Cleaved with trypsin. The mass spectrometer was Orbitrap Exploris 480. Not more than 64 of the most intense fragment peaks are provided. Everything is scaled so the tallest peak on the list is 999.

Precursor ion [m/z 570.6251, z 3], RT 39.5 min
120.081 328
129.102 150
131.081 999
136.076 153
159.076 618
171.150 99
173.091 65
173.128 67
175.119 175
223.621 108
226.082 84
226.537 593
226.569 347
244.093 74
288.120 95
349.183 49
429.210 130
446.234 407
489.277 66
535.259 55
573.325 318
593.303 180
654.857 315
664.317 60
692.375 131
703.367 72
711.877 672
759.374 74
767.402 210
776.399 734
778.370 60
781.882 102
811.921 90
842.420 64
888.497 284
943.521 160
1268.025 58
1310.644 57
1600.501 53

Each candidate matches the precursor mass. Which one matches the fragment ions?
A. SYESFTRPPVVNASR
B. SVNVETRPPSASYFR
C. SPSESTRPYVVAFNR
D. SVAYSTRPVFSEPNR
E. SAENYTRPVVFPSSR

Option: E; peptide: SAENYTRPVVFPSSR.

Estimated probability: 0.99
Identified fragments: 120.081 -> imm F; 131.081 -> a2; 136.076 -> imm Y; 159.076 -> b2; 175.119 -> y1; 223.621 -> y4 2+; 226.082 -> internal-EN-H2O; 244.093 -> internal-EN; 288.120 -> b3; 349.183 -> y3; 429.210 -> y4-NH3; 446.234 -> y4; 535.259 -> internal-NYTR; 573.325 -> y10 2+; 593.303 -> y5; 654.857 -> y11 2+; 692.375 -> y6; 703.367 -> y12-NH3 2+; 711.877 -> y12 2+; 759.374 -> b14-H2O 2+; 776.399 -> y13 2+; 811.921 -> y14 2+; 888.497 -> y8